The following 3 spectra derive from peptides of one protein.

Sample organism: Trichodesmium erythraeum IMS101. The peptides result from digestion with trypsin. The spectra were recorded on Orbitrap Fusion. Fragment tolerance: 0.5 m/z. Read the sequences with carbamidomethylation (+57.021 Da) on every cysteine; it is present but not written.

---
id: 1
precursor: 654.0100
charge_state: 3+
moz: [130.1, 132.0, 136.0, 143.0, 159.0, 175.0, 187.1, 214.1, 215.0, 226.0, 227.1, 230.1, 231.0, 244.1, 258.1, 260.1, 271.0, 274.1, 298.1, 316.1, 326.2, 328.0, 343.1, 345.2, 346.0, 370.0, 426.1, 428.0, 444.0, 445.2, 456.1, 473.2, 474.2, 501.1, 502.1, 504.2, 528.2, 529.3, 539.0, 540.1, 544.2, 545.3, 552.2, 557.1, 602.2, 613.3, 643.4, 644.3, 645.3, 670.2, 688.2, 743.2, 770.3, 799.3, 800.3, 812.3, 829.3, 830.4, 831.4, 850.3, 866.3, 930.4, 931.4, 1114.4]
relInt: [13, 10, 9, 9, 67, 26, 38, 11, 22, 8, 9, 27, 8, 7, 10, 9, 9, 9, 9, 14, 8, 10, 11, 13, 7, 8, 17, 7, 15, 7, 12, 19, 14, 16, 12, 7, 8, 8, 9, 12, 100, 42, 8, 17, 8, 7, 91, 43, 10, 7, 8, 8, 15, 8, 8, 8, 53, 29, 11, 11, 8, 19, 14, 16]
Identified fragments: y(1)+ at 175.0; y(2)+ at 274.1; y(3)+ at 345.2; y(4)+ at 473.2; y(5)+ at 544.2; y(6)+ at 643.4; y(7)+ at 829.3; y(8)+ at 930.4; b(2)+ at 215.0; b(3)+ at 316.1; b(4)+ at 444.0; y(4)-NH3+ at 456.1; y(7)-NH3+ at 812.3; b(3)-H2O+ at 298.1; b(4)-H2O+ at 426.1; b(7)-NH3+ at 770.3; b(14)-H2O++ at 799.3; a(2)+ at 187.1; imm W at 159.0; y(5)+ 13C at 545.3; y(6)+ 13C at 644.3; y(7)+ 13C at 830.4
Best candidate: TLTQITEDQTWVAQAVR
Confidence in the match: almost certain

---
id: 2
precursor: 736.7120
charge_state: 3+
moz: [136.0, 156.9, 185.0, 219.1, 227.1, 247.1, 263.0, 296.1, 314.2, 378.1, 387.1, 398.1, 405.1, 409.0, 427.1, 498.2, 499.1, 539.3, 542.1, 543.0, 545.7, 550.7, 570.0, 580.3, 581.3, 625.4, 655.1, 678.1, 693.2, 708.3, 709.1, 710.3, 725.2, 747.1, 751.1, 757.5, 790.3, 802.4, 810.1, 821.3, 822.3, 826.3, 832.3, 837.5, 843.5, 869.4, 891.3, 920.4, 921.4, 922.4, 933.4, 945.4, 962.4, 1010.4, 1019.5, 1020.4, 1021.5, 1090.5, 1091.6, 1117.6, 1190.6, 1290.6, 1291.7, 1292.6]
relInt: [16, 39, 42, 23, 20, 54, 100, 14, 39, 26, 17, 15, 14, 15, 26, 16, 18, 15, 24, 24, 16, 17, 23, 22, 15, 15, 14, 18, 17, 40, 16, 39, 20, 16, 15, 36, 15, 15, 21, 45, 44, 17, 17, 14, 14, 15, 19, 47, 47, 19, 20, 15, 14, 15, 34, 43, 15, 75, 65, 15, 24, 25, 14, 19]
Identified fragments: y(3)+ at 405.1; y(5)+ at 708.3; y(6)+ at 821.3; y(7)+ at 920.4; y(8)+ at 1019.5; y(9)+ at 1090.5; y(9)++ at 545.7; y(11)+ at 1290.6; y(13)++ at 725.2; y(14)++ at 790.3; y(16)++ at 891.3; b(2)+ at 185.0; b(3)+ at 314.2; b(4)+ at 427.1; b(15)++ at 751.1; y(3)-H2O+ at 387.1; b(3)-H2O+ at 296.1; b(11)-H2O++ at 550.7; a(2)+ at 156.9; b(4)-H2O+ or b(8)++ at 409.0; y(5)+ 13C at 709.1; y(9)+ 13C at 1091.6; y(11)+ 13C at 1291.7
Best candidate: SPELSDMGTTVAVVIFREEK
Confidence in the match: almost certain

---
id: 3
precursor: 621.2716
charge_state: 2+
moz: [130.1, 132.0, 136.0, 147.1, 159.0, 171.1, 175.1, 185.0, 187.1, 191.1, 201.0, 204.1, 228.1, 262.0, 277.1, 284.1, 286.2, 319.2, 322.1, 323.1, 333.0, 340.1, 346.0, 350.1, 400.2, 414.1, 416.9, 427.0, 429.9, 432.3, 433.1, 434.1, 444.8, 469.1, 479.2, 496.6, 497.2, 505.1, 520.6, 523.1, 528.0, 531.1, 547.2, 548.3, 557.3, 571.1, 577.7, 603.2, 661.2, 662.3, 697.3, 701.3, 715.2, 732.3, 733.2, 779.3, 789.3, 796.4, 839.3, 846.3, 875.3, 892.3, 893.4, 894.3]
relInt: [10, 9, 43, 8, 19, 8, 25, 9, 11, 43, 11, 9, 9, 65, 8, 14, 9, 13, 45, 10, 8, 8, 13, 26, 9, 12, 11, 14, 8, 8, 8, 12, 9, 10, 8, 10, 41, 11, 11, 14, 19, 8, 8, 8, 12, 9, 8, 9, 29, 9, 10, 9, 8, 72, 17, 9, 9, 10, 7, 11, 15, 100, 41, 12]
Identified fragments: y(1)+ at 175.1; y(2)+ at 262.0; y(4)+ at 434.1; y(5)+ at 547.2; y(6)+ at 661.2; y(7)+ at 732.3; y(8)+ at 892.3; b(2)+ at 350.1; y(7)-NH3+ at 715.2; b(2)-NH3+ at 333.0; a(2)+ at 322.1; imm W at 159.0; y(6)+ 13C at 662.3; y(7)+ 13C at 733.2; y(8)+ 13C at 893.4
Best candidate: YWCANIGDSR
Confidence in the match: almost certain

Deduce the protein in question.
Protein serine/threonine phosphatases (Tery_3297, Q10ZB9).

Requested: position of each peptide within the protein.
SPELSDMGTTVAVVIFREEK (90-109), YWCANIGDSR (110-119), TLTQITEDQTWVAQAVR (127-143).

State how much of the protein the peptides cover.
Coverage by residue: 47 of 243 (19%).